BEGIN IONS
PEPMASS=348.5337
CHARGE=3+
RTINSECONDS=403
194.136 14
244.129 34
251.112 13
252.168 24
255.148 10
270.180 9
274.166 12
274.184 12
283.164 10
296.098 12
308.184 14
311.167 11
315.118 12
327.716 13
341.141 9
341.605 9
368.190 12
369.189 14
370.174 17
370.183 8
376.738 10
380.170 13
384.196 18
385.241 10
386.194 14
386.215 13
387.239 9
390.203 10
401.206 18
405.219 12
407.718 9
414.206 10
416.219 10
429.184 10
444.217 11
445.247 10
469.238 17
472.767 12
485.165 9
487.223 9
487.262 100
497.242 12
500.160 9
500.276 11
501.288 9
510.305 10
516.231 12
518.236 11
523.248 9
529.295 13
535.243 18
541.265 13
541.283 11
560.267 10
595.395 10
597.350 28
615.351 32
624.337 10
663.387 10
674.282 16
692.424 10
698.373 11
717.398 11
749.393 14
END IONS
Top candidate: VIDTKTNPR (prob. 0.99)
Mods: none; Error: +2.1 ppm; Intensity explained: 26%; Bonds covered: 5 of 8; Organism: Cicer arietinum; Peptide ends: one end was not made by the enzyme; Order not fixed by the main ion series: D3-T4, N7-R9
Peaks accounted for: y3 at 386.215 | y4 at 487.262 | y5 at 615.351 | y5(2+) at 308.184 | y7(2+) at 416.219 | y8(2+) at 472.767 | y2-NH3 at 255.148 | y3-NH3 at 369.189 | y5-H2O at 597.350

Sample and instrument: MS/MS acquired on timsTOF Pro.